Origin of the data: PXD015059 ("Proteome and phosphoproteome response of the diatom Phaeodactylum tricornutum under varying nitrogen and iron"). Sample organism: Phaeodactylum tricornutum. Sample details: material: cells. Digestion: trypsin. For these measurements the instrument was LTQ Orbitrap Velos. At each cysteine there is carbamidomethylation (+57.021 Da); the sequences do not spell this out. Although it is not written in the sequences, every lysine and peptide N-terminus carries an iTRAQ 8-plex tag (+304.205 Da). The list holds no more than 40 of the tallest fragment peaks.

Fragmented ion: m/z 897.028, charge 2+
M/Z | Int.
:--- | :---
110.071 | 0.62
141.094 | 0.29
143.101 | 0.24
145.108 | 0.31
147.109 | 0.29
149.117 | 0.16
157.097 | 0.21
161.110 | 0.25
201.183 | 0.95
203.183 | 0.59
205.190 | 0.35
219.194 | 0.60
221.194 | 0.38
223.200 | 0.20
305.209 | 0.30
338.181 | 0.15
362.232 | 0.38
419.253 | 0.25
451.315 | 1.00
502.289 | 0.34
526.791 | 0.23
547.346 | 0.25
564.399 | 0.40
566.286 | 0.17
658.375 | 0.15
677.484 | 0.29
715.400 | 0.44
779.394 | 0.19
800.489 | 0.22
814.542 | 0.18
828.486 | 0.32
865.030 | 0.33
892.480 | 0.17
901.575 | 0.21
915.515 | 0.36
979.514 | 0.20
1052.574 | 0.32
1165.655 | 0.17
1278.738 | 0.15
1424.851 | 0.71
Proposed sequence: GGM[+15.9949]VGGISHLLK (99%)
Calculated mass: 1792.0490 Da
Intensity explained: 53%
Cleavages seen: 9 of 11
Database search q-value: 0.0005
Order not fixed by the main ion series: V4-G6
Labelled peaks:
- H immonium, 110.07
- whole tag, 305.21
- int ISH, 338.18
- b1, 362.23
- b2, 419.25
- y1, 451.32
- b3-CH4SO, 502.29
- y2, 564.40
- b3, 566.29
- b5-CH4SO, 658.38
- y3, 677.48
- b6-CH4SO, 715.40
- b6, 779.39
- y4, 814.54
- b7-CH4SO, 828.49
- precursor-CH4SO++, 865.03
- b7, 892.48
- y5, 901.58
- b8-CH4SO, 915.52
- b8, 979.51
- b9-CH4SO, 1052.57
- b10-CH4SO, 1165.66
- b11-CH4SO, 1278.74